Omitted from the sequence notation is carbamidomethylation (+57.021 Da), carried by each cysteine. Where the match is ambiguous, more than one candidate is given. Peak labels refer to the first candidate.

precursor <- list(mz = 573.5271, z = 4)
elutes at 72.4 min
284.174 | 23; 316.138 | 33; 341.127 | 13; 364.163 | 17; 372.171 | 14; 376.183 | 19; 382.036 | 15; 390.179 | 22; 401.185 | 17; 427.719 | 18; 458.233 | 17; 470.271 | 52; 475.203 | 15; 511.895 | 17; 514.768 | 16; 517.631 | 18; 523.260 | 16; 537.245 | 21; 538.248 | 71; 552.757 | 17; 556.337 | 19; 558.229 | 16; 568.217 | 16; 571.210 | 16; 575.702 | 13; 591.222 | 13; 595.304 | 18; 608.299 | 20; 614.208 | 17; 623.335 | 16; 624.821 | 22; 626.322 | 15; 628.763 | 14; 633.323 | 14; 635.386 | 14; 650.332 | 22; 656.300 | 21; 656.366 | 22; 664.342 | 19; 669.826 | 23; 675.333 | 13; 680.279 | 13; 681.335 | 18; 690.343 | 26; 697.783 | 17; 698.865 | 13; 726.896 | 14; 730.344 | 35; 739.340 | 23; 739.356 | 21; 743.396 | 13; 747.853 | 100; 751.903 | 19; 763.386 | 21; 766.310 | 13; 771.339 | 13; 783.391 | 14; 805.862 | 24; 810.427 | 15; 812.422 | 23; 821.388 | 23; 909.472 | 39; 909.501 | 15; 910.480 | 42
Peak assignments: 284.17 -> y2 +HK; 470.27 -> y4 +SV; 812.42 -> y7 +LND; 909.47 -> y8 +P; 624.82 -> y11^2+ +TTH; 690.34 -> y12^2+ +M; 747.85 -> y13^2+ +D; 821.39 -> y14^2+ +F; 390.18 -> b3 +QNF; 537.25 -> b4 +F; 650.33 -> b5 +L; 681.34 -> y6-18; 514.77 -> y9-18^2+; 739.34 -> y13-17^2+; 372.17 -> b3-18; 910.48 -> y8 M+1
Sequence: QNFFLFDMTTHPLNDSVHK 0.99
PTMs: none
Theoretical neutral mass: 2290.0841 Da
Precursor mass error: -2.1 ppm
Matched intensity: 36%
Bond coverage: 10 of 18
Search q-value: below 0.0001
Measured neutral mass: 2290.079 Da
Order not fixed by the main ion series: Q1-F3, T9-H11, L13-D15, S16-V17, H18-K19

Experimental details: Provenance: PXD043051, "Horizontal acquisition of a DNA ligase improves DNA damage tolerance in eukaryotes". The biological material was derived from Adineta vaga. Conditions of this sample: material: whole animal soluble protein extract. Enzymatic digestion was performed using trypsin. Instrument | timsTOF Pro.